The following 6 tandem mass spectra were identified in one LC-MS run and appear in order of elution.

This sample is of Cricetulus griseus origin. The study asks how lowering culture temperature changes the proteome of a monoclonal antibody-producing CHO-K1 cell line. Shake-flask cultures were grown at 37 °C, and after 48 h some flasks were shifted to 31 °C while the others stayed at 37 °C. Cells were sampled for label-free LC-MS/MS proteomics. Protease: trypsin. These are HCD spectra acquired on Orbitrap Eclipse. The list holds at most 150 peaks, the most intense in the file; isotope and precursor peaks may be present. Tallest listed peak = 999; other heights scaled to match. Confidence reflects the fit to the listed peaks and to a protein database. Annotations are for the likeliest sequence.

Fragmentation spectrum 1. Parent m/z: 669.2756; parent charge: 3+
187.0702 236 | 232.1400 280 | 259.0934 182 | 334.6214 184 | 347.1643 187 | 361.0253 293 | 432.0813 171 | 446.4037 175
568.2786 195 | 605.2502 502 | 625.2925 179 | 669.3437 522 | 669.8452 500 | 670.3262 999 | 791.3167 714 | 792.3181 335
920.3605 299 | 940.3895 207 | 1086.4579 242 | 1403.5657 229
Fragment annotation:
232.14  y2
347.16  y3
605.25  y5
791.32  y7
920.36  y8
1086.46  b10
625.29  b6-17
940.39  b9-17
187.07  GE internal
259.09  EE internal
792.32  y7+i
Leading candidate: AKNAEQGEEEEGEEEDGR
Confidence: 90%

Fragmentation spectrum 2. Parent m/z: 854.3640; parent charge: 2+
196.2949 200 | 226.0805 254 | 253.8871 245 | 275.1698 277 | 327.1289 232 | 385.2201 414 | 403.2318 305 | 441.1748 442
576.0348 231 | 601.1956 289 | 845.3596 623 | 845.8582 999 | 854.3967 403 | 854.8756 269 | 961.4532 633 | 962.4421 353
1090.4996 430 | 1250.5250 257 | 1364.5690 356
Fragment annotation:
275.17  y2
403.23  y3
961.45  y8
1090.50  y9
1250.53  y10
1364.57  y11
385.22  y3-18
327.13  b4-17
441.17  b5-17
601.20  b6-17
845.36  prec-18(2+)
845.86  prec-18(2+)+i
Leading candidate: QSGANC[Carbamidomethyl]ESEENVQQK
Confidence: 90%

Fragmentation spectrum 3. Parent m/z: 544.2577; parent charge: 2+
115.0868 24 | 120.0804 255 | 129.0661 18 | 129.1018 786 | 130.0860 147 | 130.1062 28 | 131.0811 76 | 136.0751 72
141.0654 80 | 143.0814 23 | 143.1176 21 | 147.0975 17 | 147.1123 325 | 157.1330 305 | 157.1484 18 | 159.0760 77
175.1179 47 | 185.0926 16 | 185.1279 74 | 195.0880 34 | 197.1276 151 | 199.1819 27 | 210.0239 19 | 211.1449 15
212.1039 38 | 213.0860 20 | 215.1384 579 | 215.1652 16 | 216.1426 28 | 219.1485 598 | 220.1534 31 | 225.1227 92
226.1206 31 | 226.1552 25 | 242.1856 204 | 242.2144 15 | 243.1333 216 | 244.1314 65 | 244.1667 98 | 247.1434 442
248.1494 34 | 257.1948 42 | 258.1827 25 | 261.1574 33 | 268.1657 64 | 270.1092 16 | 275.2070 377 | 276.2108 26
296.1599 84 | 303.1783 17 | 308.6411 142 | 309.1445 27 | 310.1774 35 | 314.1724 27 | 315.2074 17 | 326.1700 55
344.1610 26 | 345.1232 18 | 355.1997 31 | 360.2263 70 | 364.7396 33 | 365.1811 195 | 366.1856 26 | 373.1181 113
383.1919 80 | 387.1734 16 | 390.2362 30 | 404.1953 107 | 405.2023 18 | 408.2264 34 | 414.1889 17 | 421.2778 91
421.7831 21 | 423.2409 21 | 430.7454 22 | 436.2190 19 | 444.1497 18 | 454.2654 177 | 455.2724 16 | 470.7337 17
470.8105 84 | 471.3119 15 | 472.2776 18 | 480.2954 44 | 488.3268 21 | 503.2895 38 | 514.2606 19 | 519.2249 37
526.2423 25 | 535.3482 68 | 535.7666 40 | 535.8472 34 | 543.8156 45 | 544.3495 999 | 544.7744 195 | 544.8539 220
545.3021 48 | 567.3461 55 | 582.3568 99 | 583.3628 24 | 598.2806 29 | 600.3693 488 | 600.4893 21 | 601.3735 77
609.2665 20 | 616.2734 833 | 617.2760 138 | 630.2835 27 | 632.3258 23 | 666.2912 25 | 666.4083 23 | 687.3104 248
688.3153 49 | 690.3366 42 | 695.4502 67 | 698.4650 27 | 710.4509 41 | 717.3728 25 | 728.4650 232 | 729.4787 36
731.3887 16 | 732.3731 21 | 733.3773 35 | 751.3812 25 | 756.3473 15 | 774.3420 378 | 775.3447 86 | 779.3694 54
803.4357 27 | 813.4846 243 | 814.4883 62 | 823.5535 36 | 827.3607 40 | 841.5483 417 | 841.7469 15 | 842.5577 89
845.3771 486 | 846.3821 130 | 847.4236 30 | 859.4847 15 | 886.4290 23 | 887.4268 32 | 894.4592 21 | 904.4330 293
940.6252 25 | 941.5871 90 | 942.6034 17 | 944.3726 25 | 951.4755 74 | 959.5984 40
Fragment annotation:
147.11  y1
244.17  y2
404.20  y3
519.22  y4
616.27  y5
308.64  y5(2+)
687.31  y6
344.16  y6(2+)
774.34  y7
845.38  y8
243.13  b2
314.17  b3
129.10  y1-18
130.09  y1-17
226.16  y2-18
387.17  y3-17
827.36  y8-18
414.19  y8-18(2+)
470.73  y9-18(2+)
225.12  b2-18
296.16  b3-18
383.19  b4-18
215.14  a2
373.12  PDC[Carbamidomethyl] internal
130.11  y1-18+i
216.14  a2+i
309.14  y5(2+)+i
405.20  y3+i
617.28  y5+i
688.32  y6+i
775.34  y7+i
846.38  y8+i
Leading candidate: ELASAPDC[Carbamidomethyl]PK
Confidence: 99%
Further peaks fit a co-eluting peptide: FVIKPIDKK (2+), giving b2 247.14, y2 275.21, b3 360.23, y3 390.24, y5 600.37, y6 728.47, b7 813.48, y7 841.55

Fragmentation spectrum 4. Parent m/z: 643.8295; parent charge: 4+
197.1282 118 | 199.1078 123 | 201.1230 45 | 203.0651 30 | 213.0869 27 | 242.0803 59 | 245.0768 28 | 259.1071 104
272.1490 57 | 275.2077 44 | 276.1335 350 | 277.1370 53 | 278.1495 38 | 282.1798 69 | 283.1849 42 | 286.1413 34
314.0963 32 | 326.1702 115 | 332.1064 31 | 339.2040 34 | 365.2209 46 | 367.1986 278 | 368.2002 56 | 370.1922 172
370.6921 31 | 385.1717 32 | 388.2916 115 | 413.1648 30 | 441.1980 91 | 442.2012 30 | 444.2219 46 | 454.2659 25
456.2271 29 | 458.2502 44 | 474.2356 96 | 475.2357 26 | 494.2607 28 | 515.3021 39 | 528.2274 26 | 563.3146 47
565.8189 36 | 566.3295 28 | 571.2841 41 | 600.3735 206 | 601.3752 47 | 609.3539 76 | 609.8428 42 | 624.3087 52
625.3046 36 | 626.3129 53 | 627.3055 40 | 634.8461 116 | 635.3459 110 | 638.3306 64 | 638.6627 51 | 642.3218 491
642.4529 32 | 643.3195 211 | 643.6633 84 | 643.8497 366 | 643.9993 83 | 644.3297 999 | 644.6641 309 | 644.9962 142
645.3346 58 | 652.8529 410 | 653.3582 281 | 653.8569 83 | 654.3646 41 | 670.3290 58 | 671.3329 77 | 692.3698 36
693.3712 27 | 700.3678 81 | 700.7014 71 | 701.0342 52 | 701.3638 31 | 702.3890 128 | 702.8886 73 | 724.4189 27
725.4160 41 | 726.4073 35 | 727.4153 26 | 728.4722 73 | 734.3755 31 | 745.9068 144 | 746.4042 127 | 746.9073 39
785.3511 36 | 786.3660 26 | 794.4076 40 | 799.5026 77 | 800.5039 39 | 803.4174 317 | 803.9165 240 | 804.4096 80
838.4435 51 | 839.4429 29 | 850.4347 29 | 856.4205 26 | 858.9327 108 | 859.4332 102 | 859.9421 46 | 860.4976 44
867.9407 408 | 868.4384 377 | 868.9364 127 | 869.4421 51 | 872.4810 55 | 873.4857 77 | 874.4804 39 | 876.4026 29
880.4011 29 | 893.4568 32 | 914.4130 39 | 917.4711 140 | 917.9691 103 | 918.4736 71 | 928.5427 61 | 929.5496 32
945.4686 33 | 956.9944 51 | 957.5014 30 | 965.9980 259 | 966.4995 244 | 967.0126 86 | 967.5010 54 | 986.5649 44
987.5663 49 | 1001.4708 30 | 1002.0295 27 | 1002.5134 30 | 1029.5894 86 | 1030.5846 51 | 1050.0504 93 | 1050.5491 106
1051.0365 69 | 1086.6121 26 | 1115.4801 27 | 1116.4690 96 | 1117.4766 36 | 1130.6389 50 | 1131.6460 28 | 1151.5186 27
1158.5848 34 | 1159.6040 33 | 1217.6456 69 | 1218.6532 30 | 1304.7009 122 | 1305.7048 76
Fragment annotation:
275.21  y2
388.29  y3
600.37  y5
728.47  y6
799.50  y7
928.54  y8
1029.59  y9
515.30  y9(2+)
1130.64  y10
565.82  y10(2+)
1304.70  y12
652.85  y12(2+)
702.39  y13(2+)
745.91  y14(2+)
803.42  y15(2+)
867.94  y16(2+)
917.47  y17(2+)
966.00  y18(2+)
1050.05  y20(2+)
700.37  y20(3+)
276.13  b2
474.24  b4
571.28  b5
838.44  b8
794.41  y15-18(2+)
858.93  y16-18(2+)
956.99  y18-18(2+)
259.11  b2-17
456.23  b4-18
624.31  b6-18
1151.52  b11-18
197.13  PV internal
199.11  PT internal
203.07  DS internal
213.09  PD internal
245.08  ED internal
314.10  EDS-18 internal
326.17  PVE internal
332.11  EDS internal
367.20  PTPA internal
441.20  PVED internal
454.27  KPDL internal
494.26  PAPVE internal
528.23  PVEDS internal
563.31  PTPAPV internal
277.14  b2+i
368.20  PTPA internal+i
442.20  PVED internal+i
475.24  b4+i
601.38  y5+i
653.36  y12(2+)+i
653.86  y12(2+)+2i
654.36  y12(2+)+3i
700.70  y20(3+)+i
701.03  y20(3+)+2i
701.36  y20(3+)+3i
702.89  y13(2+)+i
746.40  y14(2+)+i
746.91  y14(2+)+2i
800.50  y7+i
803.92  y15(2+)+i
839.44  b8+i
859.43  y16-18(2+)+i
859.94  y16-18(2+)+2i
868.44  y16(2+)+i
868.94  y16(2+)+2i
869.44  y16(2+)+3i
917.97  y17(2+)+i
918.47  y17(2+)+2i
929.55  y8+i
957.50  y18-18(2+)+i
966.50  y18(2+)+i
1030.58  y9+i
1050.55  y20(2+)+i
1131.65  y10+i
1305.70  y12+i
Leading candidate: FQPTPAPVEDSVSSTTEAKPDLKK
Confidence: 99%

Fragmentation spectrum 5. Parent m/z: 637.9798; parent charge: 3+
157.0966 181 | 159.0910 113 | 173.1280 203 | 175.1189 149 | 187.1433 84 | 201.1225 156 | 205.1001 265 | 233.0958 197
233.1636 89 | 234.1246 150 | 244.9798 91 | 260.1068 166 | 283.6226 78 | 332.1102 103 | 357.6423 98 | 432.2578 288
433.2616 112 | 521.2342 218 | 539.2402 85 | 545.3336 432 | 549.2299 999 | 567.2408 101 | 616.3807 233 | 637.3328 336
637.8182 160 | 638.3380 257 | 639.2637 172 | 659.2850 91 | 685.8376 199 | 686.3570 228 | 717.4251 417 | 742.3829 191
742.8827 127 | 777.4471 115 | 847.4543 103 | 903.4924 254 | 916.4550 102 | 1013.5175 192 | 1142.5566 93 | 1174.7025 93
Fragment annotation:
175.12  y1
432.26  y4
616.38  y6
717.43  y7
903.49  y9
233.10  b2
205.10  a2
433.26  y4+i
Leading candidate: TMMQFLEQGETALSVAR
Confidence: 90%

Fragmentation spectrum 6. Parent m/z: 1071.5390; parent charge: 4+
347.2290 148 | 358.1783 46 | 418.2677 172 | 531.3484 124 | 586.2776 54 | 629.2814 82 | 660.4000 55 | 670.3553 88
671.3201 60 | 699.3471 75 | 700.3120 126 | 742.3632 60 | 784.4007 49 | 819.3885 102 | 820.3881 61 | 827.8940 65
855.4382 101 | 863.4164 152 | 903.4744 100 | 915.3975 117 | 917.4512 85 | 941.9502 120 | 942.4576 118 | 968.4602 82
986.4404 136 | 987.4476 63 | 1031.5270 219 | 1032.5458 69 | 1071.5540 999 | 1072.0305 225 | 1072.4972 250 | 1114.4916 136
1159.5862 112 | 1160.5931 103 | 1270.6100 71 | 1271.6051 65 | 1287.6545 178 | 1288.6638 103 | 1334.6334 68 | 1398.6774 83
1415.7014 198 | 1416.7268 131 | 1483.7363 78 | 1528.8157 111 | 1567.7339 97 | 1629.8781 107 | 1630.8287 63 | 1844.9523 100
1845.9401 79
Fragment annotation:
347.23  y3
418.27  y4
531.35  y5
660.40  y6
903.47  y8
1031.53  y9
1159.59  y10
1287.65  y11
1415.70  y12
1528.82  y13
1844.95  y16
629.28  b5
700.31  b6
915.40  b8
986.44  b9
1114.49  b10
1270.61  y11-17
1398.68  y12-17
699.35  y12-18(2+)
1567.73  b15-17
987.45  b9+i
1160.59  y10+i
1271.61  y11-17+i
1288.66  y11+i
1845.94  y16+i
Leading candidate: EELEQASQAQGAQLTAQVASLTALNTTLQQQQDQELASLK
Confidence: 90%